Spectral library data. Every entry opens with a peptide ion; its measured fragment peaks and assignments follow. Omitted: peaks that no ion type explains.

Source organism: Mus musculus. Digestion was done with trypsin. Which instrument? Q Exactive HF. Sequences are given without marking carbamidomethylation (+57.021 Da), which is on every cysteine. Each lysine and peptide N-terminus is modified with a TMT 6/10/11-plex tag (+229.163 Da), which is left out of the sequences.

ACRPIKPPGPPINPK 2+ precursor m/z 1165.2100
230.170 738 <tag ion>
376.276 228 <y1>
455.318 51 <y2-H2O>
473.329 999 <y2>
559.325 67 <int PPGPPI>
570.345 49 <y3-NH3>
587.372 217 <y3>
600.313 66 <b3-NH3>
617.340 126 <b3>
641.398 72 <b7++>
709.920 53 <b9-NH3++>
718.434 206 <b9++>
766.961 57 <b10++>
797.511 56 <y5>
799.483 108 <a5>
827.477 94 <b5>
894.563 162 <y6>
929.052 170 <b13++>
951.583 87 <y7>
1048.635 82 <y8>
1145.689 214 <y9>
1156.737 268 <a6>
1167.708 184 <b6-NH3>
1184.734 198 <b6>
1407.872 55 <a9>
1435.864 81 <b9>
1829.098 78 <a13>
1857.092 108 <b13>
Est. probability: 99%